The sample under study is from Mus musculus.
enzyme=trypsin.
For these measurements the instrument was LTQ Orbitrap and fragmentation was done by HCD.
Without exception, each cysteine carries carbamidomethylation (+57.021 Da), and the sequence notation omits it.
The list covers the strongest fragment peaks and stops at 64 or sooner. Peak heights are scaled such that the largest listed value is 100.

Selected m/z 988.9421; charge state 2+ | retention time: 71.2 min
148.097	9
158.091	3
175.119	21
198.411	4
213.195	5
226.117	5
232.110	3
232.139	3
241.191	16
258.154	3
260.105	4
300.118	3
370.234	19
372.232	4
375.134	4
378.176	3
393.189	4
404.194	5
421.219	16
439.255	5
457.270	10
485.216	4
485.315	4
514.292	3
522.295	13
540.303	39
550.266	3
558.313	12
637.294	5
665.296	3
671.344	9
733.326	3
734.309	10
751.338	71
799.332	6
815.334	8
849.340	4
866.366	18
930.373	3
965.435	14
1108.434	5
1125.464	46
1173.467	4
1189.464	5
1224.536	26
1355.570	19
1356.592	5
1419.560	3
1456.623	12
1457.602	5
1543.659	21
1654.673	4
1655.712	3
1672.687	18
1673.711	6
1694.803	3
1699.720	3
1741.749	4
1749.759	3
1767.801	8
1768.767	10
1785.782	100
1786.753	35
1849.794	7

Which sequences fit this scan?
[+28.0313]-VLESTMVCVDNSEYM[+15.9949]R 90%

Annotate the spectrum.
mz,ion
175.119,y1
485.216,y3
815.334,y6
930.373,y7
1189.464,y9
1419.560,y11
1849.794,y15
241.191,b2
370.234,b3
457.270,b4
558.313,b5
1655.712,b14
158.091,y1-NH3
258.154,y2-CH4SO
421.219,y3-CH4SO
550.266,y4-CH4SO
637.294,y5-CH4SO
751.338,y6-CH4SO
866.366,y7-CH4SO
965.435,y8-CH4SO
1125.464,y9-CH4SO
1224.536,y10-CH4SO
1355.570,y11-CH4SO
1456.623,y12-CH4SO
1543.659,y13-CH4SO
1672.687,y14-CH4SO
1785.782,y15-CH4SO
439.255,b4-H2O
540.303,b5-H2O
671.344,b6-H2O
213.195,a2
375.134,CVD internal

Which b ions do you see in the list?
b2, b3, b4, b5 and b14.

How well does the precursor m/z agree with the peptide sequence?
The mass error is +0.4 ppm, as the calculated m/z is 988.9417.